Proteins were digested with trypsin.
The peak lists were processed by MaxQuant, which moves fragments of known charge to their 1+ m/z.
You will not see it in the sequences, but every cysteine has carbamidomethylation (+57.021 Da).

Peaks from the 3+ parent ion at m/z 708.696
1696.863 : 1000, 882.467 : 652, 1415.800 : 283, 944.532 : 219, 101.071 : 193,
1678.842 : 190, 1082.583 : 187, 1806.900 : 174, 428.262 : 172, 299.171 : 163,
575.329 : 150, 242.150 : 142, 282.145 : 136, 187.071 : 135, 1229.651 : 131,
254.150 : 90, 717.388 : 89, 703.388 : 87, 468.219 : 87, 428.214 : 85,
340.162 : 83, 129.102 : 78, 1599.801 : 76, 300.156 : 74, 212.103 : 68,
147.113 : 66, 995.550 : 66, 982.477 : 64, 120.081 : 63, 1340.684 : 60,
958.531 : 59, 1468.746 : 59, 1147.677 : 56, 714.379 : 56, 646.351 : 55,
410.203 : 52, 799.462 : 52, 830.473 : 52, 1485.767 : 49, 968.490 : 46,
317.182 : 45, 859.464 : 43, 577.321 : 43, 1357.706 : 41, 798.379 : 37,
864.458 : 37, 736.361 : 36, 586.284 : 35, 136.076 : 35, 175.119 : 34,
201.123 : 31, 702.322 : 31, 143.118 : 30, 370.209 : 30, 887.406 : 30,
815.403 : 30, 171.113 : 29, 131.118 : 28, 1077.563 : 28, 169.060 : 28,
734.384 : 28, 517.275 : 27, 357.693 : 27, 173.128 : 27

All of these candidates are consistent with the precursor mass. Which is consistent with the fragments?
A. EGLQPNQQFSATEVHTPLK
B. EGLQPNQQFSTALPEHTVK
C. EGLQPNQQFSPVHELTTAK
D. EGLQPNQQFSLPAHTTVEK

D.

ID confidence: 99%
What each peak is: imm(Q) 101.071 | imm(F) 120.081 | y1-H2O 129.102 | int(GL-CO) 143.118 | y1 147.113 | b2-H2O 169.060 | int(GL) 171.113 | int(SL-CO) 173.128 | b2 187.071 | int(SL) 201.123 | int(PN) 212.103 | int(LQ) 242.150 | b3-H2O 282.145 | int(GLQ) 299.171 | b3 300.156 | int(QPN) 340.162 | y6++ 357.693 | b4-H2O 410.203 | b4 428.214 | int(QPNQ) 468.219 | y5 577.321 | int(PNQQFS) 702.322 | y6 714.379 | y13-H2O++ 734.384 | y8-H2O 864.458 | y8 882.467 | y9 995.550 | y10 1082.583 | y11 1229.651 | y12-NH3 1340.684 | y12 1357.706 | y13-NH3 1468.746 | y13 1485.767 | y14 1599.801 | y15-H2O 1678.842 | y15 1696.863 | y16-H2O 1806.900